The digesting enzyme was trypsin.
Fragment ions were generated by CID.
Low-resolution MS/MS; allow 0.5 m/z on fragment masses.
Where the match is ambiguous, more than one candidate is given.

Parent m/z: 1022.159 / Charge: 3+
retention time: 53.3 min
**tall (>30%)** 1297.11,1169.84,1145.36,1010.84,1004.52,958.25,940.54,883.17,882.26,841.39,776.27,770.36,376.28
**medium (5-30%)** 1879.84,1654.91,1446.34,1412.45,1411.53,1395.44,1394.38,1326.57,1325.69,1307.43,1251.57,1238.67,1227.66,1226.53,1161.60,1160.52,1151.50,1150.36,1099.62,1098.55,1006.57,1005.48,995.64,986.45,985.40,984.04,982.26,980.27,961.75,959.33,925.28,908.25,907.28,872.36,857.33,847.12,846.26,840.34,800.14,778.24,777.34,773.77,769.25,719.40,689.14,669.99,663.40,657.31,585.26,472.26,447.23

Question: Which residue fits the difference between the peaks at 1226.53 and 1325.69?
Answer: The residue matching the gap of 99.16 is valine (V), residue mass 99.07.

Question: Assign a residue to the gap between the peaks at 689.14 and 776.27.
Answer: Observed difference: 87.13. Matching residue: serine (S). Residue mass: 87.03.

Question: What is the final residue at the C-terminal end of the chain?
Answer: Arginine (R).

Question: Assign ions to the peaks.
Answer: 689.14 = y6, 776.27 = y7 +S, 907.28 = y8 +M, 1150.36 = y10 +EN, 1411.53 = y12 +NF, 984.04 = y17^2, 1297.11 = y23^2, 472.26 = b2 +(tmt)-IE, 872.36 = b6, 985.40 = b7 +L, 1098.55 = b8 +L, 1226.53 = b9 +Q, 1325.69 = b10 +V, 663.40 = b10^2, 958.25 = b15^2, 1145.36 = b18^2 +ENM, 777.34 = y7 13C, 908.25 = y8 13C, 986.45 = b7 13C, 1099.62 = b8 13C, 1151.50 = y10 13C, 1326.57 = b10 13C

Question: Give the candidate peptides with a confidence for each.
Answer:
* (tmt)-IEPGDMLLQVNDVNFENMSNDDAVR: firm